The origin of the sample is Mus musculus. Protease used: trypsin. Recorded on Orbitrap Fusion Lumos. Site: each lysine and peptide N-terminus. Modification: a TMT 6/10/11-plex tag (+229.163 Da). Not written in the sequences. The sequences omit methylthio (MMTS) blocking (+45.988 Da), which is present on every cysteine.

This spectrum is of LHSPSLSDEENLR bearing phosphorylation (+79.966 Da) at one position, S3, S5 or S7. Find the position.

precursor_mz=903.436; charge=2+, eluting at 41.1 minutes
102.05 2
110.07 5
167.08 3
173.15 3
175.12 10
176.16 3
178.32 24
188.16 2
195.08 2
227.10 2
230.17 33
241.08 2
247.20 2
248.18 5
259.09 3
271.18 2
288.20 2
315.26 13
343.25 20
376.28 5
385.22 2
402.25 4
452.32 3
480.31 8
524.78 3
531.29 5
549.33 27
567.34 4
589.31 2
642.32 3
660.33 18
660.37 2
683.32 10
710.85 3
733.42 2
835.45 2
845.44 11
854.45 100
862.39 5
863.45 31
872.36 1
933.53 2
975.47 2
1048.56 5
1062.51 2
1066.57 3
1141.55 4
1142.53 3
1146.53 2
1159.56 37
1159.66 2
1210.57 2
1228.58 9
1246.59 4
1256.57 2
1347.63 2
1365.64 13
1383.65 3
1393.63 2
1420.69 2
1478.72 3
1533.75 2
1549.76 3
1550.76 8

The ions y(9) at 1062.51 and y(10) at 1159.56 fit S3 and not S5. Evidence: y(7) at 862.39, y(8) at 975.47 and y(10) at 1159.56. Fits S3. Does not fit S7. It is on S3, making the peptide LHS[+79.9663]PSLSDEENLR.

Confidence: confident
Explained peaks:
E immonium: 102.05
H immonium: 110.07
y(1): 175.12
cleaved tag: 230.17
int(EE-H2O): 241.08
int(EE): 259.09
y(2)-NH3: 271.18
y(2): 288.20
a(1): 315.26
b(1): 343.25
y(3)-NH3: 385.22
y(3): 402.25
a(2): 452.32
b(2): 480.31
b(8)-H3PO4++: 524.78
y(4): 531.29
b(3)-H3PO4: 549.33
b(9)-H3PO4++: 589.31
y(5)-H2O: 642.32
y(5): 660.33
y(12)-H3PO4++: 683.32
b(11)-H3PO4++: 710.85
b(5)-H3PO4: 733.42
precursor-H3PO4++: 854.45
y(7): 862.39
b(7)-H3PO4: 933.53
y(8): 975.47
b(8)-H3PO4: 1048.56
y(9): 1062.51
y(10)-H2O: 1141.55
y(10)-NH3: 1142.53
b(8): 1146.53
y(10): 1159.56
y(11)-H3PO4: 1228.58
y(12)-H3PO4: 1365.64
b(11)-H3PO4: 1420.69